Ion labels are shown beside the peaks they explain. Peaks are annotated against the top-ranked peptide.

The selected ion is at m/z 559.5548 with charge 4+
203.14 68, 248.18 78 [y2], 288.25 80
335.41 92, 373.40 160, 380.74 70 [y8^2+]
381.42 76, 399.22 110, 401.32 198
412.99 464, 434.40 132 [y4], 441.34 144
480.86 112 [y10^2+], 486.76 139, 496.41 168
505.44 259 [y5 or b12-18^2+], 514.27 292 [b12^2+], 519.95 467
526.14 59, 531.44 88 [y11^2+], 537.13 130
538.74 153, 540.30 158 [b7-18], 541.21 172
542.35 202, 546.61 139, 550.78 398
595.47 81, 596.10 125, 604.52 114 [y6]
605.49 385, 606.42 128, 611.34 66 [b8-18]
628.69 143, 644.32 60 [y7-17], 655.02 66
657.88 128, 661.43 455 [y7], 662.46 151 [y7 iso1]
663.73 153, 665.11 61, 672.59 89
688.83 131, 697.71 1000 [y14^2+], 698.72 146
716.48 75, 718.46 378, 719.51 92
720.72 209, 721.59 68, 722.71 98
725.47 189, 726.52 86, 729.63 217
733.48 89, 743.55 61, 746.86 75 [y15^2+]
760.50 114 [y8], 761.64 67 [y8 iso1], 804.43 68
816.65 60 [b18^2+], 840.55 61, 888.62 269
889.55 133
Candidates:
* GGTATAVANVGQFTSIVGVAVSTK: confident
Modified residues: none; Monoisotopic mass: 2234.1907 Da; Precursor mass error: -0.3 ppm; Matched intensity: 32%; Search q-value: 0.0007; Stretches of unproven order: G1-N9, G11-Q12, S15-I16, V19-A20, V21-S22, T23-K24

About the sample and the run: Species listed for the study: Bathymodiolus thermophilus and Bathymodiolus azoricus. Experimental condition: material: gill tissue. Peptides were produced with trypsin as the protease. Fragment m/z values are accurate only to about 0.5.